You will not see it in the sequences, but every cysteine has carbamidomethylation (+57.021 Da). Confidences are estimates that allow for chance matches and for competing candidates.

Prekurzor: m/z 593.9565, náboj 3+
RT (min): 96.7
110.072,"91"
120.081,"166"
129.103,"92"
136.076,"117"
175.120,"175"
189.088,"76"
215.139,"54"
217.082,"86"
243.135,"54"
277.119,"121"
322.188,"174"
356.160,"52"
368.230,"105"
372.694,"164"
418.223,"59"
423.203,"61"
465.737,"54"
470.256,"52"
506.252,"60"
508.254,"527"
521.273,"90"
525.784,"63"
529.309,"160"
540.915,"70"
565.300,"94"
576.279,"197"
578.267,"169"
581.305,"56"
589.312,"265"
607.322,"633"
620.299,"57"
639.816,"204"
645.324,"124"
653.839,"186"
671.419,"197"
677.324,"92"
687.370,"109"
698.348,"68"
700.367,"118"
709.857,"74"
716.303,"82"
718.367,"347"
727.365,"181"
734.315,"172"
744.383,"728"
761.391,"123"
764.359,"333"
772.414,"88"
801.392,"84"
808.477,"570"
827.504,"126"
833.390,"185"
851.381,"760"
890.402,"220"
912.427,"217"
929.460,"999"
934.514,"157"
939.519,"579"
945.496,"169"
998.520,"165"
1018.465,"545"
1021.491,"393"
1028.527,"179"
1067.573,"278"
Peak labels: y_1 (175.12); y_2 (322.19); y_4 (508.25); y_5 (607.32); y_6 (744.38); y_6^2 (372.69); y_8 (929.46); y_9 (1028.53); y_11^2 (639.82); y_5-H2O (589.31); y_8-NH3 (912.43); y_9-NH3^2 (506.25); b_3-NH3 (356.16); b_6-H2O (734.32); b_7-H2O (833.39); b_8-H2O (890.40); b_9-H2O (1018.47); b_10-H2O^2 (578.27); internal FE (277.12); H immonium (110.07); F immonium (120.08); Y immonium (136.08)
Sequence: QPFEYSVGQHVGEFR
Match probability: 0.99
Chemical formula: C81H114N22O24
Calculated mass: 1778.8376 Da
Error: +5.6 ppm
Share of listed intensity explained: 47%
Bond coverage: 8 of 14
Neutral mass: 1778.848 Da
Order not shown by the fragments: Q1-E4, Y5-S6, G8-Q9, G12-E13

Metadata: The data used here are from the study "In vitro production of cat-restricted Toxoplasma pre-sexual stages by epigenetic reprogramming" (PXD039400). The study's record names Homo sapiens and Toxoplasma gondii RH. Sample conditions: strain: RH AP2XII-1 mAID / AP2XI-2 mAID; material: infected human foreskin fibroblast cells; genotype: AP2XII-1 and AP2XI-2 conditional double knockdown (auxin-inducible degron); treatment: indole-3-acetic acid (AP2 depletion); time: 48 h; medium: DMEM with 10% fetal bovine serum. Protein digestion was performed with trypsin. The mass spectrometer was Q Exactive HF.